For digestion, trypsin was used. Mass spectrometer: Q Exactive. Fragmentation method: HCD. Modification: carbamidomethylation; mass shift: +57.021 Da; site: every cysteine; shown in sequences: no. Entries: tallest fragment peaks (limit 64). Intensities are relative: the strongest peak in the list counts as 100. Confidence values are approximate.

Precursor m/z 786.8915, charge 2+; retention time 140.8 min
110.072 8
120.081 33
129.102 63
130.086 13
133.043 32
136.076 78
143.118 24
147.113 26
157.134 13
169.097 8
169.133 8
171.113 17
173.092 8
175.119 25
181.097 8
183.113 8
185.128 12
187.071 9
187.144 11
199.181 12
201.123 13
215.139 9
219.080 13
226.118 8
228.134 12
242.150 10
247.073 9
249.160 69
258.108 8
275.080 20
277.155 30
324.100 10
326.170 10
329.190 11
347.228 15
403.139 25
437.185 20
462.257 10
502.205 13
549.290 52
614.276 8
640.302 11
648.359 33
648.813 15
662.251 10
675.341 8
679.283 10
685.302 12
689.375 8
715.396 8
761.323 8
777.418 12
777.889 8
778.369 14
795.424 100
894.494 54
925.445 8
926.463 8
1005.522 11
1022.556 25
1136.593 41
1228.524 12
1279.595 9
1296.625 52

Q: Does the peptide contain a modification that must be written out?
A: No, nothing to report.

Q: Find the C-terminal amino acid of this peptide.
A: Residue: lysine (K).

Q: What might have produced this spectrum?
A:
1. LYCNQVFVSDSIK, 99%

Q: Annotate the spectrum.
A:
mz,ion
147.113,y1
347.228,y3
462.257,y4
549.290,y5
648.359,y6
795.424,y7
894.494,y8
1022.556,y9
1136.593,y10
1296.625,y11
648.813,y11^2+
277.155,b2
437.185,b3
679.283,b5
129.102,y1-H2O
130.086,y1-NH3
777.418,y7-H2O
1005.522,y9-NH3
1279.595,y11-NH3
640.302,y11-NH3^2+
662.251,b5-NH3
761.323,b6-NH3
249.160,a2
777.889,precursor-H2O^2+
183.113,int. SI-H2O
201.123,int. SI
228.134,int. QV
275.080,int. CN
324.100,int. YC
403.139,int. CNQ
502.205,int. CNQV
120.081,immonium F
133.043,immonium C(cam)
136.076,immonium Y